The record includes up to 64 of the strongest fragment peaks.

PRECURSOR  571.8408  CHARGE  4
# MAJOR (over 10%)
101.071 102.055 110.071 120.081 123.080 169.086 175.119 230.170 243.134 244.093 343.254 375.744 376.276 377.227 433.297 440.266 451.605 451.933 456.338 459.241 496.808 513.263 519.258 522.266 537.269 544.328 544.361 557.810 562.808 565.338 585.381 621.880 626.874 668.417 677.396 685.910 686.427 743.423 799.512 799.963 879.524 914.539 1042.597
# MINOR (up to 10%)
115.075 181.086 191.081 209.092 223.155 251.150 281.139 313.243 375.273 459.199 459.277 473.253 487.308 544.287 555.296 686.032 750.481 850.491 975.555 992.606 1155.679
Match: [+229.1629]-LLETIDQLHLEFAK[+229.1629]R
Confidence: 0.99
Mods: a TMT 6/10/11-plex tag on the N-terminus and a TMT 6/10/11-plex tag on K14 | Mass error: -0.7 ppm | Bond coverage: 12 of 14 | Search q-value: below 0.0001 | Observed mass: 2283.334 Da
Fragment annotation:
| m/z | ion |
|---|---|
| 565.34 | y7++ |
| 686.43 | b4 |
| 585.38 | b3 |
| 743.42 | y10++ |
| 230.17 | whole tag |
| 621.88 | y8++ |
| 496.81 | y6++ |
| 914.54 | b6 |
| 456.34 | b2 |
| 110.07 | imm(H) |
| 677.40 | y9-NH3++ |
| 377.23 | y7+++ |
| 685.91 | y9++ |
| 343.25 | b1 |
| 668.42 | b4-H2O |
| 375.74 | y4++ |
| 120.08 | imm(F) |
| 1042.60 | b7 |
| 102.06 | imm(E) |
| 440.27 | y5++ |
| 799.51 | b5 |
| 799.96 | y11++ |
| 175.12 | y1 |
| 879.52 | y5 |
| 244.09 | int DQ |
| 101.07 | imm(Q) |
| 243.13 | int LE |
| 1155.68 | b8 |
| 223.16 | int LH-CO |
| 251.15 | int LH |
| 992.61 | y6 |
| 850.49 | y12++ |
| 750.48 | y4 |

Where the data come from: Origin (species): Mus musculus. The sample: strain: C57BL/6J; material: quadriceps muscle; extract: TiO2 phosphopeptide enrichment (acetyl-lysine flow-through); sex: female; mixed groups: young, aged, aged + Corylin, pooled reference. Protease: trypsin. Instrument for these spectra: Orbitrap Fusion Lumos.